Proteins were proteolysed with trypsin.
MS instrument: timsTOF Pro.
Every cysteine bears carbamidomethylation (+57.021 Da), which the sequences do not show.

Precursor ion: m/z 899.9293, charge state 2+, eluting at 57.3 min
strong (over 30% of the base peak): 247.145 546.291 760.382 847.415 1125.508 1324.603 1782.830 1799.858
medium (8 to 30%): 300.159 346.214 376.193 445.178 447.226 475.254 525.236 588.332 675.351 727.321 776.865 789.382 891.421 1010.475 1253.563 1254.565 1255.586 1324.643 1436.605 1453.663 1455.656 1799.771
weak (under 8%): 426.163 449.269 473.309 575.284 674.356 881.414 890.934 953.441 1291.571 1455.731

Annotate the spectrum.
[(247.145, "b2"), (346.214, "b3"), (447.226, "internal FVEA"), (473.309, "y4"), (475.254, "b4"), (546.291, "b5"), (588.332, "y5"), (674.356, "b6"), (727.321, "y13 2+"), (760.382, "y7"), (776.865, "y14 2+"), (789.382, "b7"), (847.415, "y8"), (890.934, "parent-H2O 2+"), (891.421, "parent-NH3 2+"), (1010.475, "y9"), (1125.508, "y10"), (1253.563, "y11"), (1254.565, "y11 iso1"), (1324.603, "y12"), (1436.605, "y13-NH3"), (1453.663, "y13")]

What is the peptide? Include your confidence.
* VFVEAQDYSGDDLNVK (prob. 99%)

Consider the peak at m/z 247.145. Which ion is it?
m/z 247.145 is b2: the first 2 residues (VF), charge 1+.

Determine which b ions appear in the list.
b2, b3, b4, b5, b6 and b7.

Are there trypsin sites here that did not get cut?
Missed cleavages: none.

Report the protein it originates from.
Complement C3 (LOC115208541, A0A674BNZ7, Salmo trutta), residues 42 to 57.